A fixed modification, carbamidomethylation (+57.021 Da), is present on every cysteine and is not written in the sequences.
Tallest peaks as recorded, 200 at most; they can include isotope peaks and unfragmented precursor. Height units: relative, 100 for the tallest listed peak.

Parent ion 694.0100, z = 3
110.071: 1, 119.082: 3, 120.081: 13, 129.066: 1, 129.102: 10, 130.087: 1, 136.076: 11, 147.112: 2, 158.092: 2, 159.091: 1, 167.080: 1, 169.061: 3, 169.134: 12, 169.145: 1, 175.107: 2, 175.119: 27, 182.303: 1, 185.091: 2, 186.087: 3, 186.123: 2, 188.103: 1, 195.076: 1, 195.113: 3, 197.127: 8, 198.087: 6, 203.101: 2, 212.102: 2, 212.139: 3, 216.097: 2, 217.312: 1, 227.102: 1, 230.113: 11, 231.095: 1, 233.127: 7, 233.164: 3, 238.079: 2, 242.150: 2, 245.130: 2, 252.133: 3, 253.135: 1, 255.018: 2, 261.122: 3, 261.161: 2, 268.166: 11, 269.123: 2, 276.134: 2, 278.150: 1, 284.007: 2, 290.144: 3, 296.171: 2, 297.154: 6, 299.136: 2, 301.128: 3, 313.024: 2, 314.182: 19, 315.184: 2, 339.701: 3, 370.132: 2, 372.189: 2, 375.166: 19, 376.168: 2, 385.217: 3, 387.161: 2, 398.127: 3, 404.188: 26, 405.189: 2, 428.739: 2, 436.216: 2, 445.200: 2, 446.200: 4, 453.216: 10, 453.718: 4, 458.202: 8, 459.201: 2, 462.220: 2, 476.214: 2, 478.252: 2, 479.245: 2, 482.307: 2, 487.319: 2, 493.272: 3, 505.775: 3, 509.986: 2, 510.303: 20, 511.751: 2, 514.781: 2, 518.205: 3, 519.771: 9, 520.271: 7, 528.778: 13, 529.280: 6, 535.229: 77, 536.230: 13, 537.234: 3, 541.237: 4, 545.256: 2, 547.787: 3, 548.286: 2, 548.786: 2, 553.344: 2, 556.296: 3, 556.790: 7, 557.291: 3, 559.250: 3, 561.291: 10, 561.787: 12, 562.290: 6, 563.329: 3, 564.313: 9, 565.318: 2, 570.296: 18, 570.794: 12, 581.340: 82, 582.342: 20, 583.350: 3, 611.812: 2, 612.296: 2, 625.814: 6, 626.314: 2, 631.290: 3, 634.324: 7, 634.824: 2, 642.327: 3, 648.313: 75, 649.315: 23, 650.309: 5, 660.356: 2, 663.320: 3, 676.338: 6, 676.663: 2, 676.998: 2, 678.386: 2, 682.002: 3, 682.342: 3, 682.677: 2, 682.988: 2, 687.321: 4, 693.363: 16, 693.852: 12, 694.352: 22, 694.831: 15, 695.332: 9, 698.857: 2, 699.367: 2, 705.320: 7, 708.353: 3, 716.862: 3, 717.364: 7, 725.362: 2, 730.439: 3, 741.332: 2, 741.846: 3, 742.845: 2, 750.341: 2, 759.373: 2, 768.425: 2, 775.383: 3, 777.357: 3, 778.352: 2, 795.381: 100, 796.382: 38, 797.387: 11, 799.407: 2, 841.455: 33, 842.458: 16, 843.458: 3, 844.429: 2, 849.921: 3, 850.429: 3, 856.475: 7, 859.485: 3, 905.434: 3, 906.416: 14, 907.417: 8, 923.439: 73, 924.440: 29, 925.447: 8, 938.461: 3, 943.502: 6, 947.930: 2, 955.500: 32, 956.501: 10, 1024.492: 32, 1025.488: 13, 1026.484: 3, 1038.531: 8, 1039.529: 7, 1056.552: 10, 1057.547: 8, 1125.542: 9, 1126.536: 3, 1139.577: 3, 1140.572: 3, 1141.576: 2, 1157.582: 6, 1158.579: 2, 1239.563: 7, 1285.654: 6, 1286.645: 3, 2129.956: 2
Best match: KGQPVAPYNTTQFLMNDR, 0.90
Modified residues: none | Calculated monoisotopic mass: 2079.0208 Da | Intensity explained: 76% | Bond coverage: 15 of 17 | From protein: Protein HEXIM2 (HEXIM2, Q96MH2) | Position in protein: 134-151 | Precursor neutral mass: 2079.008 Da | Order taken from the database: K1-G2, P4-V5
Peak annotations: 175.119 y1, 290.144 y2, 404.188 y3, 535.229 y4, 648.313 y5, 795.381 y6, 923.439 y7, 462.220 y7²⁺, 1024.492 y8, 1125.542 y9, 186.123 b2, 314.182 b3, 510.303 b5, 581.340 b6, 678.386 b7, 339.701 b7²⁺, 841.455 b8, 955.500 b9, 478.252 b9²⁺, 1056.552 b10, 528.778 b10²⁺, 1285.654 b12, 716.862 b13²⁺, 158.092 y1-NH3, 387.161 y3-NH3, 518.205 y4-NH3, 631.290 y5-NH3, 905.434 y7-H2O, 906.416 y7-NH3, 453.216 y7-H2O²⁺, 296.171 b3-H2O, 297.154 b3-NH3, 493.272 b5-NH3, 563.329 b6-H2O, 564.313 b6-NH3, 1038.531 b10-H2O, 519.771 b10-H2O²⁺, 1139.577 b11-H2O, 1140.572 b11-NH3, 570.296 b11-H2O²⁺, 634.324 b12-H2O²⁺, 708.353 b13-NH3²⁺, 482.307 a5, 553.344 a6, 169.134 internal PV-CO, 175.107 internal TT-CO, 185.091 internal TT-H2O, 186.087 internal GQ, 188.103 internal NT-CO, 197.127 internal PV, 198.087 internal NT-H2O, 203.101 internal TT, 212.102 internal TQ-H2O, 216.097 internal NT, 230.113 internal TQ, 233.127 internal PY-CO, 233.164 internal FL-CO, 245.130 internal LM, 261.122 internal PY, 261.161 internal FL, 268.166 internal PVA, 276.134 internal QF, 375.166 internal PYN, 445.200 internal NTTQ, 446.200 internal APYN, 476.214 internal PYNT, 642.327 internal PVAPYN, 705.320 internal PYNTTQ, 120.081 imm(F), 136.076 imm(Y), 315.184 b3 M+1, 376.168 internal PYN M+1, 405.189 y3 M+1, 453.718 y7-H2O²⁺ M+1, 520.271 b10-H2O²⁺ M+1, 529.280 b10²⁺ M+1, 536.230 y4 M+1, 537.234 y4 M+2, 565.318 b6-NH3 M+1, 570.794 b11-H2O²⁺ M+1, 582.342 b6 M+1, 583.350 b6 M+2, 634.824 b12-H2O²⁺ M+1, 649.315 y5 M+1, 796.382 y6 M+1, 797.387 y6 M+2, 842.458 b8 M+1, 843.458 b8 M+2, 907.417 y7-NH3 M+1, 924.440 y7 M+1, 925.447 y7 M+2, 956.501 b9 M+1, 1025.488 y8 M+1, 1026.484 y8 M+2, 1039.529 b10-H2O M+1, 1057.547 b10 M+1, 1126.536 y9 M+1, 1141.576 b11-NH3 M+1

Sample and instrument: Sampled organism(s): Homo sapiens. Which fragmentation method? HCD.